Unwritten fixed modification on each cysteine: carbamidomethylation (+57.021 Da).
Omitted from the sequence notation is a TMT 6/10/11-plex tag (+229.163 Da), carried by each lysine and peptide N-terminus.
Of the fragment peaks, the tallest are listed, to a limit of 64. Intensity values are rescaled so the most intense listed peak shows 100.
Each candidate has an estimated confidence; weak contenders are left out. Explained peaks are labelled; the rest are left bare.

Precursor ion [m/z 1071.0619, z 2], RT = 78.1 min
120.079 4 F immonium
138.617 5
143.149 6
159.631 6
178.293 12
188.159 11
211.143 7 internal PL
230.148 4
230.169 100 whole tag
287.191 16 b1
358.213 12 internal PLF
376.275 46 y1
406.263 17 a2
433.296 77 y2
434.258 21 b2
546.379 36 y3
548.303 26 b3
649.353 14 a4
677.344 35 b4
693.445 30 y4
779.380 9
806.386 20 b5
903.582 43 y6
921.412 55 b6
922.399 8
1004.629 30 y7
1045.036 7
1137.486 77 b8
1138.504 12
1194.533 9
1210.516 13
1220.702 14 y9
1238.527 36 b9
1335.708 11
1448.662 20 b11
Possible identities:
  GFNEEDTDTPLFIGK - 0.99
Elemental formula: C91[13C]8H151N19[15N]2O31
Calculated monoisotopic mass: 2140.1094 Da
Share of listed intensity explained: 87%
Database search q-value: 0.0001
Neutral mass: 2140.109 Da
Residues whose order the peaks leave open: T7-D8, P10-L11

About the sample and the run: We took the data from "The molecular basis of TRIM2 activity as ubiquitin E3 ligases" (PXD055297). Organisms in this study: Homo sapiens and Mus musculus. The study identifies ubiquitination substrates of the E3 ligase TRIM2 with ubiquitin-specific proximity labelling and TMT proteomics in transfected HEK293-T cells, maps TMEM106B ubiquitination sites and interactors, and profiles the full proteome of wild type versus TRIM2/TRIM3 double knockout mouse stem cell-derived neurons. Experimental condition: method: TMT isobaric labelling, high pH reversed-phase fractionation, nanoLC-MS/MS DDA; fraction: fraction 11. Digest: trypsin. MS/MS fragmentation: HCD.